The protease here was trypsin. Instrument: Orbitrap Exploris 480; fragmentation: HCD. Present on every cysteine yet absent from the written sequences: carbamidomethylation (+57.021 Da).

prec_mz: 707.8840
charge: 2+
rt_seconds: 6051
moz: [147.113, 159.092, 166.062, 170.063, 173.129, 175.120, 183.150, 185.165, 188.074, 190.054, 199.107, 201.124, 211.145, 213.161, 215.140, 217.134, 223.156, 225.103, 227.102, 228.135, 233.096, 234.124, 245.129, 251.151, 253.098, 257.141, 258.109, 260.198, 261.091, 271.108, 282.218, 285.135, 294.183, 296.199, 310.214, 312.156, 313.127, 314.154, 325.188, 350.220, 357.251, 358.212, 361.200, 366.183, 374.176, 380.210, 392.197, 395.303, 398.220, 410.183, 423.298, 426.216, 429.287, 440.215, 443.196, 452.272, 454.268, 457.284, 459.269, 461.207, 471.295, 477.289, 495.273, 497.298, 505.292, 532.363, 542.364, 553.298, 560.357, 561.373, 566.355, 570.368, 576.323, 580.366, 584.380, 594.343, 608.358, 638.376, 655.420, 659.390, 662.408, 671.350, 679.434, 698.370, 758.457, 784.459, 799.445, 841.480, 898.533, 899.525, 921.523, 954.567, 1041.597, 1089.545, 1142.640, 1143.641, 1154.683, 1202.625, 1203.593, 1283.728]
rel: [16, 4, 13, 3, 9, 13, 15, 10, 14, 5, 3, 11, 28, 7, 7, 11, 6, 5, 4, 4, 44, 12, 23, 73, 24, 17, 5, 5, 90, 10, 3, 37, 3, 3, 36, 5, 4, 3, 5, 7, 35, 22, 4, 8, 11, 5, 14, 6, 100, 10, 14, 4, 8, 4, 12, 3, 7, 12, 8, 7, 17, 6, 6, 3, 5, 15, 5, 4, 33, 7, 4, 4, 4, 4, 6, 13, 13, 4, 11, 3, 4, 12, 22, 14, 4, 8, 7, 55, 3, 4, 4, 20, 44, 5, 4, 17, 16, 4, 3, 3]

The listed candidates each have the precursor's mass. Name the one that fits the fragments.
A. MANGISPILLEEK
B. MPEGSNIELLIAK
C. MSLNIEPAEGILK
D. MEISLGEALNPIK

D: MEISLGEALNPIK. Counting the matched b and y ions gives 2 for A, 3 for B, 3 for C and 15 for D.

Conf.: secure
Annotation: 147.11 [y1], 260.20 [y2], 357.25 [y3], 471.30 [y4], 584.38 [y5], 655.42 [y6], 784.46 [y7], 841.48 [y8], 954.57 [y9], 1041.60 [y10], 1154.68 [y11], 1283.73 [y12], 261.09 [b2], 374.18 [b3], 461.21 [b4], 454.27 [y4-NH3], 443.20 [b4-H2O], 233.10 [a2], 258.11 [internal GEA], 325.19 [internal LNP]